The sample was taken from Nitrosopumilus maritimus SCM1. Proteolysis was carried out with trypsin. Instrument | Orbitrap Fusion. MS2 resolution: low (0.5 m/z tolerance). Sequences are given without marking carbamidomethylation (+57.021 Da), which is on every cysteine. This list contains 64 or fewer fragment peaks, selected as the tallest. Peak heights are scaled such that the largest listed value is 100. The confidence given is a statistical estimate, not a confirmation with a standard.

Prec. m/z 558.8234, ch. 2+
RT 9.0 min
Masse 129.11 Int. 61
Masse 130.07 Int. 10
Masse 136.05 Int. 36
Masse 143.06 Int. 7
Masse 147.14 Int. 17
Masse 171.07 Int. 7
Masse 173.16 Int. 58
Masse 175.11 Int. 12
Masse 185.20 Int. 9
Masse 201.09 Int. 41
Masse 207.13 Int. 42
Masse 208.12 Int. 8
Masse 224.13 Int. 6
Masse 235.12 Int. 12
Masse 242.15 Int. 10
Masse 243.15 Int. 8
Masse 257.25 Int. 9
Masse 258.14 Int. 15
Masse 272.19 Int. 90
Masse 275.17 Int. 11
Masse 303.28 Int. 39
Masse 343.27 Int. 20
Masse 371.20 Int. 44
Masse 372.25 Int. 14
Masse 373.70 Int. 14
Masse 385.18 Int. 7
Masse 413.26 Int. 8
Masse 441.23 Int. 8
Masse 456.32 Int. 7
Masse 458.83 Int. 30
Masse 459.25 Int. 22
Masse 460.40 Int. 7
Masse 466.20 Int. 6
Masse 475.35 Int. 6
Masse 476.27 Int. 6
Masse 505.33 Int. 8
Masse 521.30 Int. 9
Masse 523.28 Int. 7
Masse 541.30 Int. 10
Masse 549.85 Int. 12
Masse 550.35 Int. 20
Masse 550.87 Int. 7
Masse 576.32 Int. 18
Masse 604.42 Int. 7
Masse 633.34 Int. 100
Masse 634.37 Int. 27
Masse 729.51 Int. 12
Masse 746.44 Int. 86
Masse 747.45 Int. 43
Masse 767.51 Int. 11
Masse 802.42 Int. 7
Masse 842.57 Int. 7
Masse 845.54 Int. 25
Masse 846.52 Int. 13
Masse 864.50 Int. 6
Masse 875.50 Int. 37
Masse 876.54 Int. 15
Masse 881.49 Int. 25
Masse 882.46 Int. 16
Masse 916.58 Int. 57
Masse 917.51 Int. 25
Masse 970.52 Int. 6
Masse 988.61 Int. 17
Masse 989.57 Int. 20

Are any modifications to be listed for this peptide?
Modifications to report: none.

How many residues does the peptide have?
11 residues long.

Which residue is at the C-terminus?
The residue is arginine (R).

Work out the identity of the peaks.
y1 (175.11), y2 (303.28), y4 (505.33), y5 (576.32), y6 (633.34), y7 (746.44), y7^2 (373.70), y8 (845.54), y9 (916.58), y9^2 (458.83), b2 (201.09), b3 (272.19), b4 (371.20), b6 (541.30), b5-H2O (466.20), b6-H2O (523.28), a2 (173.16), a4 (343.27), a5 (456.32), parent-H2O^2 (549.85), b4 M+1 (372.25), y6 M+1 (634.37), y7 M+1 (747.45), y8 M+1 (846.52), y9 M+1 (917.51)

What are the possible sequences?
SIAVIGASDKR (confidence 99%)